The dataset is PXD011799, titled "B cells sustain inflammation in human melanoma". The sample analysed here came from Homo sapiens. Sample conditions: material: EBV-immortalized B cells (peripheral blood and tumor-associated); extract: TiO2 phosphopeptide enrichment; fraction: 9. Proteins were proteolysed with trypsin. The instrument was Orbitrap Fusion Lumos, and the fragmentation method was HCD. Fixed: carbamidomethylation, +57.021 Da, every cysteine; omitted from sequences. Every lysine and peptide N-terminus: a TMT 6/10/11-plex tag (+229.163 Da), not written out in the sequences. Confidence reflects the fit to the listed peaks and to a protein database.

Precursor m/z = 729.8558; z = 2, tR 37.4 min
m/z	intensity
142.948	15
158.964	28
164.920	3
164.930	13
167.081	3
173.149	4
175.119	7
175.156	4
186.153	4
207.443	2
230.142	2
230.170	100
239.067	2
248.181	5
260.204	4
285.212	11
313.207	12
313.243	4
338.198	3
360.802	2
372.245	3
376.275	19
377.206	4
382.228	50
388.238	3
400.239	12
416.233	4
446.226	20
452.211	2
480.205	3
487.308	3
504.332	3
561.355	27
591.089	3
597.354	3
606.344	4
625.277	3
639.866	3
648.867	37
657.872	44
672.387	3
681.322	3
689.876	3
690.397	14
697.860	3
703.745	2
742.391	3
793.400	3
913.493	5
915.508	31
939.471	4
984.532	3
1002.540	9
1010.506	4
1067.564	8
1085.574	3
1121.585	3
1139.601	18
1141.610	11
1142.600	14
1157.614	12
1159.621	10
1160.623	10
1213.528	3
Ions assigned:
230.17,intact tag
376.28,y1
377.21,b1
446.23,b2-H3PO4
480.21,b2-CH4SO
487.31,y2-NH3
504.33,y2
561.36,y3
672.39,y4-H2O
690.40,y4
697.86,precursor-CH4SO++
915.51,y6
984.53,y7-H3PO4
Best hit: M(+15.99)S(+79.97)PQEGQK (confident, 99%)
Formula: C52[13C]8H102N13[15N]2O22PS
Precursor error: -1.4 ppm
Explained intensity: 35%
Bonds covered: 6 of 7
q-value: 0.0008
Source protein: E3 ubiquitin-protein ligase TRIM22 (TRIM22, Q8IYM9)
Location: 86-93
Organism: Homo sapiens
Measured neutral mass: 1457.697 Da
Order not shown by the fragments: P3-Q4